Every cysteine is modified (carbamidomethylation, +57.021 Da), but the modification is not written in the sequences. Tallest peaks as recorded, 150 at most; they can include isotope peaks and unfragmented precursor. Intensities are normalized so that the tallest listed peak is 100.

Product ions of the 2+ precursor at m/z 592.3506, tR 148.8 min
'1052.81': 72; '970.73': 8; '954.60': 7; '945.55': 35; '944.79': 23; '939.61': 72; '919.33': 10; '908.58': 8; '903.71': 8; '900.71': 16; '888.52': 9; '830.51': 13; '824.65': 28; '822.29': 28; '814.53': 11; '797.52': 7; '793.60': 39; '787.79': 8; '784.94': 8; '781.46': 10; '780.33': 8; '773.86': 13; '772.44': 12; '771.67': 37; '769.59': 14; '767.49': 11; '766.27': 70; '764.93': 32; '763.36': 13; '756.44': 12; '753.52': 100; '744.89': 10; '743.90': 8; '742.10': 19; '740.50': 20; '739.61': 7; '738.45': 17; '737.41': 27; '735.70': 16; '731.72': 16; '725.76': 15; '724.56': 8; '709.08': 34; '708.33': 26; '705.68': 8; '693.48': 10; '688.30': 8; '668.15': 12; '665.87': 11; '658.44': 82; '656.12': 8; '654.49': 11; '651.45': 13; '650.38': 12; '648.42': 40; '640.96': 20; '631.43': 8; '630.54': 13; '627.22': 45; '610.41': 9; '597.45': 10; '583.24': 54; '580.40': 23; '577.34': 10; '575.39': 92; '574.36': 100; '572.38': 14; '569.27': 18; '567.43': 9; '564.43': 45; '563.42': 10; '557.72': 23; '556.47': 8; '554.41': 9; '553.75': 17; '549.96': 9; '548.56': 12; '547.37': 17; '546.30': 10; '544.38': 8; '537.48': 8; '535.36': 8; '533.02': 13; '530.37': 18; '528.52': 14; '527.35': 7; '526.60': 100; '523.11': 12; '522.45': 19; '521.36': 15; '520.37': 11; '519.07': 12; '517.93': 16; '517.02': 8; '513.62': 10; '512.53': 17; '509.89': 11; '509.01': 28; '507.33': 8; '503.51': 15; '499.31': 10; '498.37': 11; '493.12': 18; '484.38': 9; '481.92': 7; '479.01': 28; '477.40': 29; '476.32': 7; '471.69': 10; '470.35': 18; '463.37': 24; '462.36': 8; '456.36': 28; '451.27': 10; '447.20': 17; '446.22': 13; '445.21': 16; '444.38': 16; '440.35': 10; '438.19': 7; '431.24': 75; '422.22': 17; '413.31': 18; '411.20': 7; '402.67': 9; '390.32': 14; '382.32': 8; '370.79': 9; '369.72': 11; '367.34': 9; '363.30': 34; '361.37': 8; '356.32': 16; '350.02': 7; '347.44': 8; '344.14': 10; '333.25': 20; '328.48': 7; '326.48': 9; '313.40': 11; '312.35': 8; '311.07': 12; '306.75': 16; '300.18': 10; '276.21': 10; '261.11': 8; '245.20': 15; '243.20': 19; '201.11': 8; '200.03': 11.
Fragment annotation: y2 at 245.20; y4 at 431.24; y5 at 530.37; y7 at 658.44; y8 at 771.67; y9 at 900.71; b4 at 413.31; b5 at 526.60; b6 at 597.45; b7 at 654.49; b8 at 753.52; b9 at 824.65; b10 at 939.61; b11 at 1052.81; prec-H2O++ at 583.24
Peptide: AVLELAGVADIL (confident, 99%)
PTMs: none; Formula: C54H94N12O17; Calculated mass: 1182.6860 Da; Precursor mass error: +0.6 ppm; Backbone bonds with an ion: 9 of 11; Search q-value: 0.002; From protein: Small ribosomal subunit protein uS5 (rpsE, P21467); Residues: 113-124; Protein's organism: Bacillus subtilis; Measured neutral mass: 1182.687 Da; Order not fixed by the main ion series: A1-L3

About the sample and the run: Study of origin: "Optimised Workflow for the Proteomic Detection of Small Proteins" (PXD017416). The sample derives from Bacillus subtilis subsp. subtilis str. 168. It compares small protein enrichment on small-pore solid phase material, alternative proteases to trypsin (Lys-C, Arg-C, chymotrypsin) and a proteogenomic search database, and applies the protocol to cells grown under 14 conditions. Experimental condition: strain: 168 trp+; material: cells; extract: trypsin digest; method: LTQ Orbitrap Elite, CID. The peptides come from proteins digested with trypsin. These are CID spectra. Low-resolution MS/MS; allow 0.5 m/z on fragment masses.